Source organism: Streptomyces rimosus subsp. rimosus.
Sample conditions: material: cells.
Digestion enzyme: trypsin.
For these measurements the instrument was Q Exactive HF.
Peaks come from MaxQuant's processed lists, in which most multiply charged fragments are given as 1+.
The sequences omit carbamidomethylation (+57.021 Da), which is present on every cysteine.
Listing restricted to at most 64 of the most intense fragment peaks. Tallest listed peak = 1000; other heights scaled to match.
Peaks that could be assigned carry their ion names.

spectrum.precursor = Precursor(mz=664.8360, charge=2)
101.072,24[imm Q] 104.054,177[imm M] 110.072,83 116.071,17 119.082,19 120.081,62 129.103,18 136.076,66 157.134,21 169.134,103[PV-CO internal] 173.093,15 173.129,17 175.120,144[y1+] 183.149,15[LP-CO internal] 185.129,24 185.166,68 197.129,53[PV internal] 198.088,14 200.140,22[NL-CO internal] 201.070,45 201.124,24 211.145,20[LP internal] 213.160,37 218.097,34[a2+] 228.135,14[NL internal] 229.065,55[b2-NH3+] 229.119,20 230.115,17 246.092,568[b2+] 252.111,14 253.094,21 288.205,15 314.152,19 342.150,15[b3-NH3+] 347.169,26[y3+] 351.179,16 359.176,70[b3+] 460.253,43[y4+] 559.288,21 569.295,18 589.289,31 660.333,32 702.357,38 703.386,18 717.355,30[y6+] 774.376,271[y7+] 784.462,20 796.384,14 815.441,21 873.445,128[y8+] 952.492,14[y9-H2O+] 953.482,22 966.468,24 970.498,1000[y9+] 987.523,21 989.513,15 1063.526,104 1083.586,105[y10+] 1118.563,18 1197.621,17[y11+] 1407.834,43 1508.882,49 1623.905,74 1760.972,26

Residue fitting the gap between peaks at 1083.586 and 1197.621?
A gap of 114.035 fits asparagine (N), residue mass 114.043.

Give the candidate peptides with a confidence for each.
MNLPVGQELGDR
Posterior probability: 99%

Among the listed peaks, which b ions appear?
b2 and b3.